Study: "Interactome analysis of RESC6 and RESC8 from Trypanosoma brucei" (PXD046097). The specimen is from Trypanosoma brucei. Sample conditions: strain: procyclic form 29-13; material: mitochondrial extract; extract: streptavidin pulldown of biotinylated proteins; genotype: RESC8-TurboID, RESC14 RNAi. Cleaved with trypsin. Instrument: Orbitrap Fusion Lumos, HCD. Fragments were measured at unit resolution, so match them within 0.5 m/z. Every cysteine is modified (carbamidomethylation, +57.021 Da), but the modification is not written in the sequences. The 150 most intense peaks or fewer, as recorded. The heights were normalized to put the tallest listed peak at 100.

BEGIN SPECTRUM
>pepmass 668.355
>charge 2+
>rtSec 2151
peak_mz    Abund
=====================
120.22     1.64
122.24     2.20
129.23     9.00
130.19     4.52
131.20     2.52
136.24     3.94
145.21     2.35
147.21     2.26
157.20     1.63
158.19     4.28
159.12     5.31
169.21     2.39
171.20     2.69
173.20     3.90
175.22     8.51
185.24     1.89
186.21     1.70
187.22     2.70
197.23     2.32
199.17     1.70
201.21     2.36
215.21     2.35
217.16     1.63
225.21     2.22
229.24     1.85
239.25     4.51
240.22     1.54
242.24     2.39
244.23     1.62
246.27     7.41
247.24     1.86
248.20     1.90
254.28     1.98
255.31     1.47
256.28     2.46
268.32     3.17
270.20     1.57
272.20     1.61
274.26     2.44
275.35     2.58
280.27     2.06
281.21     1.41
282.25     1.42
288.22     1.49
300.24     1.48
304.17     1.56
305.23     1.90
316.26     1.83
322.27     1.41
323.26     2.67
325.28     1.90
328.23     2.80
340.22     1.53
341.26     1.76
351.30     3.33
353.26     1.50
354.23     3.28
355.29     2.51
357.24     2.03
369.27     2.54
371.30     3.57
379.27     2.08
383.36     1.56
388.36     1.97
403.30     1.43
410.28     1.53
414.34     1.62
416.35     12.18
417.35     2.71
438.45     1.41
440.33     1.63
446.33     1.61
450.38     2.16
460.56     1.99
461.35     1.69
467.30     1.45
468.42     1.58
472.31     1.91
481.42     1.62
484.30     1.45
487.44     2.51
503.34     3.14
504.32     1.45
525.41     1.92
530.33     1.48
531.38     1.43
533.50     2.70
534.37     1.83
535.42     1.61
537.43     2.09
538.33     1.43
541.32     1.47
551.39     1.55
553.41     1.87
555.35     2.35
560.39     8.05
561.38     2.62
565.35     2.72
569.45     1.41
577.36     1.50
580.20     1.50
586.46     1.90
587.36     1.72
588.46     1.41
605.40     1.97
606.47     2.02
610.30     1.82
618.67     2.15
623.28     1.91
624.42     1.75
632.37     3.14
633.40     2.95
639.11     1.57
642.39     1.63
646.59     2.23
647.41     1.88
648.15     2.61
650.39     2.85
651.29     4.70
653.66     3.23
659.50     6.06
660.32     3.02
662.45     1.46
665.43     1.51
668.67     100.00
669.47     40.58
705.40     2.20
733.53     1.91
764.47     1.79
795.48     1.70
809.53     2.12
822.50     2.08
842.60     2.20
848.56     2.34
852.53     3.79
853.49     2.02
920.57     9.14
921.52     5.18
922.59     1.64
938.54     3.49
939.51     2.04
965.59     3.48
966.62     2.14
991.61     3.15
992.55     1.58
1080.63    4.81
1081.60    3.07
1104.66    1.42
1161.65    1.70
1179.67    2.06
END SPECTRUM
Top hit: VRDLGYTDALGR
Conf.: 99%
Modifications: none
Monoisotopic mass: 1334.6943 Da
Backbone bonds with an ion: 10 of 11
Protein: Uncharacterized protein (Tb08.5H5.480, Q57UJ2)
Residues: 1057-1068
Observed mass: 1334.695 Da
Peak assignments: Imm-Y (136.24) | y1-H2O (157.20) | y1-NH3 (158.19) | y1 (175.22) | y2-NH3 (215.21) | b2-NH3 (239.25) | b2 (256.28) | b3-H2O (353.26) | b3-NH3 (354.23) | b3 (371.30) | y4 (416.35) | y4 isotope (417.35) | b4-NH3 (467.30) | b4 (484.30) | y5 (531.38) | b5 (541.32) | y6 (632.37) | p-H2O++ (659.50) | y7 (795.48) | y8 (852.53) | y8 isotope (853.49) | b8 (920.57) | b8 isotope (921.52) | y9 (965.59) | y9 isotope (966.62) | b9 (991.61) | b9 isotope (992.55) | y10 (1080.63) | y10 isotope (1081.60) | b10 (1104.66) | b11 (1161.65)